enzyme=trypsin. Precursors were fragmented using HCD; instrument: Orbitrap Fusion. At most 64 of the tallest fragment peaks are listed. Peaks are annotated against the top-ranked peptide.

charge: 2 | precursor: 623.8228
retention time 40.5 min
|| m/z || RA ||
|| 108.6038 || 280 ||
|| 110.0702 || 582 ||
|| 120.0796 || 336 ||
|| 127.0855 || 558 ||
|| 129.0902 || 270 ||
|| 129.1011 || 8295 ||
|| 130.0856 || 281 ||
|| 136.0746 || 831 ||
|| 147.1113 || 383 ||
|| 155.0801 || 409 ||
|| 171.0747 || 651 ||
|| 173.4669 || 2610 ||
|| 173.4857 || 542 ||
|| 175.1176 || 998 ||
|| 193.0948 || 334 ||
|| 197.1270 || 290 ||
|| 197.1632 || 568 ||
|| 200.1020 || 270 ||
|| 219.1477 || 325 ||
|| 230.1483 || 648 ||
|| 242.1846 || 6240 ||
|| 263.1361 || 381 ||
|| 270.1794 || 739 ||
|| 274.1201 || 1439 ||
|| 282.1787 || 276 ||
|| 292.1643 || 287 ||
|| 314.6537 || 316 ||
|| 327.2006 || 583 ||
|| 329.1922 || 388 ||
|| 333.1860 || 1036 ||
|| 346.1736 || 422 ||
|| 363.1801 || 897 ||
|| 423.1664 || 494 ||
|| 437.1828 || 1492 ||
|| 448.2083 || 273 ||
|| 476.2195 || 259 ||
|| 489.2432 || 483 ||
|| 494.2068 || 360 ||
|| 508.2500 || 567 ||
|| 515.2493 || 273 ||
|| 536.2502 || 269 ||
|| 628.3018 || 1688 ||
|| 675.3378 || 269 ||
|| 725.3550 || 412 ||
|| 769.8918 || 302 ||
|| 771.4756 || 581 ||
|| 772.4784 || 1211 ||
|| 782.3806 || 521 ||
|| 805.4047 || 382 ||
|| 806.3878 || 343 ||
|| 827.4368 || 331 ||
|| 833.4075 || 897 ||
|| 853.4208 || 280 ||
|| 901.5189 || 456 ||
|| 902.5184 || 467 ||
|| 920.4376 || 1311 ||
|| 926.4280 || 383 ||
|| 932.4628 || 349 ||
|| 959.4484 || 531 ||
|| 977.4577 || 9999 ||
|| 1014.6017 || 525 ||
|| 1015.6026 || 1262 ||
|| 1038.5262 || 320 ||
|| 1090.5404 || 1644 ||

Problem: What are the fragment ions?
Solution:
ion	m/z
a(1)	129.1011
y(1)	175.1176
a(2)	242.1846
b(2)	270.1794
b(3)	327.2006
y(3)	333.1860
y(4)	448.2083
y(6)	675.3378
y(8)	833.4075
y(9)	920.4376
y(10)-18	959.4484
y(10)	977.4577
y(11)	1090.5404

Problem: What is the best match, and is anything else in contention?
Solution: (+57.02)-VIGSGTNLDSAR - 0.85

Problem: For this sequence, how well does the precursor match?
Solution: The error is -0.2 ppm relative to the theoretical m/z of 623.8229.

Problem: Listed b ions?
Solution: b2 and b3.

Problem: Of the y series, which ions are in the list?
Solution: y1, y3, y4, y6, y8, y9, y10 and y11.

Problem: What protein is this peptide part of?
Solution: L-lactate dehydrogenase (ROHU_014609, A0A498NSK2), residues 220 to 231; the same sequence is also encoded elsewhere (other genes: 4).